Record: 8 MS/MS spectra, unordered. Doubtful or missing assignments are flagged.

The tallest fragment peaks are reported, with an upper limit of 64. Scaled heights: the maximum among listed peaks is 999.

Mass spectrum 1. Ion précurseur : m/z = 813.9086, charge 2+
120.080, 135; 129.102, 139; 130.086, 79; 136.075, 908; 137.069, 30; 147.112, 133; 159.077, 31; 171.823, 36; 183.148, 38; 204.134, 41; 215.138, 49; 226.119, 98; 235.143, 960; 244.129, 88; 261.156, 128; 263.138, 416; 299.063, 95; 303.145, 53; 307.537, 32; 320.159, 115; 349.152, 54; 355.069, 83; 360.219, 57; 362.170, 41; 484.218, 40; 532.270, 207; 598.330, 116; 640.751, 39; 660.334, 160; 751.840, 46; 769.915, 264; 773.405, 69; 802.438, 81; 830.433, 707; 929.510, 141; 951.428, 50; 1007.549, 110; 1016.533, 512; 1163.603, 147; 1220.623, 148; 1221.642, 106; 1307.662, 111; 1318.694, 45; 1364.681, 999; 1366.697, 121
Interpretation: YVGSGFSVGLQGS[Formyl]VNK
P(correct): 85%
Also possible: other, 15%
Ion assignments:
120.080, 135 "immonium F"; 129.102, 139 "y1-18"; 130.086, 79 "y1-17"; 136.075, 908 "immonium Y"; 137.069, 30 "?"; 147.112, 133 "y1"; 159.077, 31 "?"; 171.823, 36 "?"; 183.148, 38 "?"; 204.134, 41 "?"; 215.138, 49 "?"; 226.119, 98 "?"; 235.143, 960 "a2"; 244.129, 88 "y2-17"; 261.156, 128 "y2"; 263.138, 416 "b2"; 299.063, 95 "?"; 303.145, 53 "?"; 307.537, 32 "?"; 320.159, 115 "b3"; 349.152, 54 "int. GSGF"; 355.069, 83 "?"; 360.219, 57 "y3"; 362.170, 41 "?"; 484.218, 40 "?"; 532.270, 207 "y5"; 598.330, 116 "?"; 640.751, 39 "?"; 660.334, 160 "y6"; 751.840, 46 "?"; 769.915, 264 "?"; 773.405, 69 "y7"; 802.438, 81 "?"; 830.433, 707 "y8"; 929.510, 141 "y9"; 951.428, 50 "?"; 1007.549, 110 "?"; 1016.533, 512 "y10"; 1163.603, 147 "y11"; 1220.623, 148 "y12"; 1221.642, 106 "?"; 1307.662, 111 "y13"; 1318.694, 45 "?"; 1364.681, 999 "y14"; 1366.697, 121 "?"

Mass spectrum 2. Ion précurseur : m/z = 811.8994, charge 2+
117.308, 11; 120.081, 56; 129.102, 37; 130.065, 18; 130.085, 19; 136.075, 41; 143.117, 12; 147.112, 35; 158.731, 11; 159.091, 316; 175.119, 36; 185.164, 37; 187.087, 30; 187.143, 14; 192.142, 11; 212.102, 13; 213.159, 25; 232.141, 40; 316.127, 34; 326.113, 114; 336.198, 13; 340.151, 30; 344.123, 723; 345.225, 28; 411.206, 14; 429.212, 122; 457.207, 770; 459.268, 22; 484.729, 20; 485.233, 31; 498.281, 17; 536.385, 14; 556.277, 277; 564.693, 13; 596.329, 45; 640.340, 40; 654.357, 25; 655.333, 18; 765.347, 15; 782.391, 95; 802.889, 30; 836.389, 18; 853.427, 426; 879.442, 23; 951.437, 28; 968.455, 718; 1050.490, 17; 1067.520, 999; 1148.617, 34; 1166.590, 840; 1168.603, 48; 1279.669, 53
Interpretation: [Formyl]-EWIVVDAEGHNLGR
P(correct): 90%
Also possible: -
Ion assignments:
117.308, 11 "?"; 120.081, 56 "?"; 129.102, 37 "?"; 130.065, 18 "?"; 130.085, 19 "?"; 136.075, 41 "?"; 143.117, 12 "?"; 147.112, 35 "?"; 158.731, 11 "?"; 159.091, 316 "immonium W"; 175.119, 36 "y1"; 185.164, 37 "int. IV-28"; 187.087, 30 "?"; 187.143, 14 "?"; 192.142, 11 "?"; 212.102, 13 "?"; 213.159, 25 "int. IV"; 232.141, 40 "y2"; 316.127, 34 "a2"; 326.113, 114 "b2-18"; 336.198, 13 "?"; 340.151, 30 "?"; 344.123, 723 "b2"; 345.225, 28 "y3"; 411.206, 14 "?"; 429.212, 122 "a3"; 457.207, 770 "b3"; 459.268, 22 "y4"; 484.729, 20 "y9^2+"; 485.233, 31 "?"; 498.281, 17 "?"; 536.385, 14 "?"; 556.277, 277 "b4"; 564.693, 13 "?"; 596.329, 45 "y5"; 640.340, 40 "y12^2+"; 654.357, 25 "?"; 655.333, 18 "?"; 765.347, 15 "?"; 782.391, 95 "y7"; 802.889, 30 "prec-18^2+"; 836.389, 18 "?"; 853.427, 426 "y8"; 879.442, 23 "?"; 951.437, 28 "y9-17"; 968.455, 718 "y9"; 1050.490, 17 "y10-17"; 1067.520, 999 "y10"; 1148.617, 34 "?"; 1166.590, 840 "y11"; 1168.603, 48 "?"; 1279.669, 53 "y12"

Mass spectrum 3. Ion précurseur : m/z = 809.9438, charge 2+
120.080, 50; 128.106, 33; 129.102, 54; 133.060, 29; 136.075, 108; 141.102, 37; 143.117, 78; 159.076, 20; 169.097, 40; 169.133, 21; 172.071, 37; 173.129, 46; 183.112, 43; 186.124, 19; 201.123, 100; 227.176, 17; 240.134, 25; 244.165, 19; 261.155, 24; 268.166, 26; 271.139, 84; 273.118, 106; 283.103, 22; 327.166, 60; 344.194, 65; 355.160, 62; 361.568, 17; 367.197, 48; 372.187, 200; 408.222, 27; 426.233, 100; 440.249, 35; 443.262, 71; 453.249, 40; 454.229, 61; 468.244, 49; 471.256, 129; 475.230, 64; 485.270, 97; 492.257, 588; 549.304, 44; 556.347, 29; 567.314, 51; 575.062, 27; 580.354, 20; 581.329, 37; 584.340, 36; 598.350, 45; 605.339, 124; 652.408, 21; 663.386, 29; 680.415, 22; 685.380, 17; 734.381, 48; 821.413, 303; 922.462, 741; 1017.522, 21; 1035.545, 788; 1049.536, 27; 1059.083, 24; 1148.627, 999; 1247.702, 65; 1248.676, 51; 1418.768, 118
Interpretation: no confident match

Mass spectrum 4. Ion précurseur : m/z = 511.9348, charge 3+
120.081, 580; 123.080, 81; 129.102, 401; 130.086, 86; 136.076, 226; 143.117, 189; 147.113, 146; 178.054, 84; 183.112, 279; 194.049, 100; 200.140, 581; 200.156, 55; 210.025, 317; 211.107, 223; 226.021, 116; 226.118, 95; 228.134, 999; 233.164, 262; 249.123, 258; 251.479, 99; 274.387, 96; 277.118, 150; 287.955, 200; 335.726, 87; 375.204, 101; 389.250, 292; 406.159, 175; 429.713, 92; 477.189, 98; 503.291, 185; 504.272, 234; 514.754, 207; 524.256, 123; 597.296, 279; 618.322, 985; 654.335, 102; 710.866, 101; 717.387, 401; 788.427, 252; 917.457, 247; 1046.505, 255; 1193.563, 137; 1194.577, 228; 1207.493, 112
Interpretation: INIFEEAVN[Deamidated]NNKK
P(correct): 50%
Also possible: INIFEEAVNN[Deamidated]NKK, 45%
Localization is not certain.
Ion assignments (top candidate):
120.081, 580 "immonium F"; 123.080, 81 "?"; 129.102, 401 "y1-18"; 130.086, 86 "y1-17"; 136.076, 226 "?"; 143.117, 189 "?"; 147.113, 146 "y1"; 178.054, 84 "?"; 183.112, 279 "?"; 194.049, 100 "?"; 200.140, 581 "a2"; 200.156, 55 "?"; 210.025, 317 "?"; 211.107, 223 "b2-17"; 226.021, 116 "?"; 226.118, 95 "?"; 228.134, 999 "b2"; 233.164, 262 "?"; 249.123, 258 "int. FE-28"; 251.479, 99 "?"; 274.387, 96 "?"; 277.118, 150 "int. FE"; 287.955, 200 "?"; 335.726, 87 "?"; 375.204, 101 "int. NIF"; 389.250, 292 "y3"; 406.159, 175 "int. FEE"; 429.713, 92 "?"; 477.189, 98 "?"; 503.291, 185 "y4"; 504.272, 234 "?"; 514.754, 207 "y9-18^2+"; 524.256, 123 "?"; 597.296, 279 "y10^2+"; 618.322, 985 "y5"; 654.335, 102 "?"; 710.866, 101 "y12^2+"; 717.387, 401 "y6"; 788.427, 252 "y7"; 917.457, 247 "y8"; 1046.505, 255 "y9"; 1193.563, 137 "y10"; 1194.577, 228 "?"; 1207.493, 112 "?"

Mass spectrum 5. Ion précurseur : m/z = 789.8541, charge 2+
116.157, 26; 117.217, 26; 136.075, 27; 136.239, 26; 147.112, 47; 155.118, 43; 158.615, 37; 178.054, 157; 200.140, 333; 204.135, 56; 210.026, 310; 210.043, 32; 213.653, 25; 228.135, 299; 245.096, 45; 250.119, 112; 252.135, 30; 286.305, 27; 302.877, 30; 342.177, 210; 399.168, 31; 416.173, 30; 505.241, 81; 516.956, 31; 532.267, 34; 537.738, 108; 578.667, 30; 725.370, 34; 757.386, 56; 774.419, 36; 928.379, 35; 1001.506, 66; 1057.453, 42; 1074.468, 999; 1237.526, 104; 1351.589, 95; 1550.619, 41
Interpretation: NINYPNDSED[Carbamidomethyl]NVK
P(correct): 30%
Also possible: other, 70%
Ion assignments:
116.157, 26 "?"; 117.217, 26 "?"; 136.075, 27 "immonium Y"; 136.239, 26 "?"; 147.112, 47 "y1"; 155.118, 43 "?"; 158.615, 37 "?"; 178.054, 157 "?"; 200.140, 333 "a2"; 204.135, 56 "?"; 210.026, 310 "?"; 210.043, 32 "?"; 213.653, 25 "?"; 228.135, 299 "b2"; 245.096, 45 "?"; 250.119, 112 "?"; 252.135, 30 "?"; 286.305, 27 "?"; 302.877, 30 "?"; 342.177, 210 "b3"; 399.168, 31 "?"; 416.173, 30 "?"; 505.241, 81 "b4"; 516.956, 31 "?"; 532.267, 34 "y4"; 537.738, 108 "y9^2+"; 578.667, 30 "?"; 725.370, 34 "?"; 757.386, 56 "?"; 774.419, 36 "?"; 928.379, 35 "?"; 1001.506, 66 "?"; 1057.453, 42 "y9-17"; 1074.468, 999 "y9"; 1237.526, 104 "y10"; 1351.589, 95 "y11"; 1550.619, 41 "?"

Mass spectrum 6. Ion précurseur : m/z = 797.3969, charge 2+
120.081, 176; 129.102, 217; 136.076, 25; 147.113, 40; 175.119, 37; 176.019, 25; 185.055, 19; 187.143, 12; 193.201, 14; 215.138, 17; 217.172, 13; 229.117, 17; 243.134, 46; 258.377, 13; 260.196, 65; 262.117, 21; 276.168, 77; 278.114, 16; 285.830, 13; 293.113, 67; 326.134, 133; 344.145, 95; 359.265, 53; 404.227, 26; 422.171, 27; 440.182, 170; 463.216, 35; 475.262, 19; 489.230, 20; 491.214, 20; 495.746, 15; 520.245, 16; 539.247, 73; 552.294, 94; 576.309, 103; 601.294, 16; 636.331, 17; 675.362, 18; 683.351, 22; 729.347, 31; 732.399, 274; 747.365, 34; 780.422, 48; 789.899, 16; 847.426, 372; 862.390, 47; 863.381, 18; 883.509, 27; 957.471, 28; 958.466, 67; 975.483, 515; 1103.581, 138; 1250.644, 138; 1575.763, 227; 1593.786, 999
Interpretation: [Formyl]-ISDFKQDGVTAQTR
P(correct): 75%
Also possible: IS[Formyl]DFKQDGVTAQTR, 10%
Localization is not certain.
Ion assignments (top candidate):
120.081, 176 "immonium F"; 129.102, 217 "?"; 136.076, 25 "?"; 147.113, 40 "?"; 175.119, 37 "y1"; 176.019, 25 "?"; 185.055, 19 "?"; 187.143, 12 "?"; 193.201, 14 "?"; 215.138, 17 "?"; 217.172, 13 "?"; 229.117, 17 "b2"; 243.134, 46 "?"; 258.377, 13 "?"; 260.196, 65 "?"; 262.117, 21 "?"; 276.168, 77 "y2"; 278.114, 16 "?"; 285.830, 13 "?"; 293.113, 67 "?"; 326.134, 133 "b3-18"; 344.145, 95 "b3"; 359.265, 53 "?"; 404.227, 26 "y3"; 422.171, 27 "?"; 440.182, 170 "?"; 463.216, 35 "a4"; 475.262, 19 "y4"; 489.230, 20 "?"; 491.214, 20 "b4"; 495.746, 15 "?"; 520.245, 16 "?"; 539.247, 73 "?"; 552.294, 94 "y10^2+"; 576.309, 103 "y5"; 601.294, 16 "b5-18"; 636.331, 17 "?"; 675.362, 18 "?"; 683.351, 22 "?"; 729.347, 31 "?"; 732.399, 274 "y7"; 747.365, 34 "b6"; 780.422, 48 "?"; 789.899, 16 "?"; 847.426, 372 "y8"; 862.390, 47 "b7"; 863.381, 18 "?"; 883.509, 27 "?"; 957.471, 28 "y9-18"; 958.466, 67 "y9-17"; 975.483, 515 "y9"; 1103.581, 138 "y10"; 1250.644, 138 "y11"; 1575.763, 227 "?"; 1593.786, 999 "prec"

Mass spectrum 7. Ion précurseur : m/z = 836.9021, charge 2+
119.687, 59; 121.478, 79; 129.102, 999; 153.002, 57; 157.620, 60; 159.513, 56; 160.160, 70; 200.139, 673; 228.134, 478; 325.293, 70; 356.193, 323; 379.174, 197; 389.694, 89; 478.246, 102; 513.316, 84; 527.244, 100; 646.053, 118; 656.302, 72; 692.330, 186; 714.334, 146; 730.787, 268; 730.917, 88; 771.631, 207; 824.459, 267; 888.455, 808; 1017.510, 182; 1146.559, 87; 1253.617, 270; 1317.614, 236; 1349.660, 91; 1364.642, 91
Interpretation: [Carbamidomethyl]-VAQGNEEPVDVVGM[Oxidation]R
P(correct): 70%
Also possible: other, 30%
Ion assignments:
119.687, 59 "?"; 121.478, 79 "?"; 129.102, 999 "a1"; 153.002, 57 "?"; 157.620, 60 "?"; 159.513, 56 "?"; 160.160, 70 "?"; 200.139, 673 "a2"; 228.134, 478 "b2"; 325.293, 70 "?"; 356.193, 323 "b3"; 379.174, 197 "y3"; 389.694, 89 "?"; 478.246, 102 "y4"; 513.316, 84 "y5-64"; 527.244, 100 "?"; 646.053, 118 "?"; 656.302, 72 "b6"; 692.330, 186 "y6"; 714.334, 146 "y13-18^2+"; 730.787, 268 "?"; 730.917, 88 "?"; 771.631, 207 "?"; 824.459, 267 "y8-64"; 888.455, 808 "y8"; 1017.510, 182 "y9"; 1146.559, 87 "y10"; 1253.617, 270 "y12-64"; 1317.614, 236 "y12"; 1349.660, 91 "?"; 1364.642, 91 "?"

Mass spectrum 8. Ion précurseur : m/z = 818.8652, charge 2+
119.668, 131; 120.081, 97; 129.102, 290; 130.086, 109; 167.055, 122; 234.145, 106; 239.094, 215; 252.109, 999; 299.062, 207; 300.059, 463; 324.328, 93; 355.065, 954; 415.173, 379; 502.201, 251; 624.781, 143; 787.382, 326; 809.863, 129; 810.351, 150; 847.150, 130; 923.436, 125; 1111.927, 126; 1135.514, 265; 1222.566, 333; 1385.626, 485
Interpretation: GH[Carbamidomethyl]YSPAEINDDFSK
P(correct): 30%
Also possible: [Carbamidomethyl]-GHYSPAEINDDFSK, 10%; other, 60%
Localization is not certain.
Ion assignments (top candidate):
119.668, 131 "?"; 120.081, 97 "immonium F"; 129.102, 290 "y1-18"; 130.086, 109 "y1-17"; 167.055, 122 "?"; 234.145, 106 "y2"; 239.094, 215 "?"; 252.109, 999 "b2"; 299.062, 207 "?"; 300.059, 463 "?"; 324.328, 93 "?"; 355.065, 954 "?"; 415.173, 379 "b3"; 502.201, 251 "b4"; 624.781, 143 "?"; 787.382, 326 "?"; 809.863, 129 "prec-18^2+"; 810.351, 150 "prec-17^2+"; 847.150, 130 "?"; 923.436, 125 "?"; 1111.927, 126 "?"; 1135.514, 265 "y10"; 1222.566, 333 "y11"; 1385.626, 485 "y12"

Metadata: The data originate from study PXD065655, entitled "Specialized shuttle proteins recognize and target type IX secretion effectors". Species: Flavobacterium johnsoniae. Digested with trypsin. For these measurements the instrument was Q Exactive Plus. Fragment peaks have been charge-reduced to 1+ wherever their charge could be determined.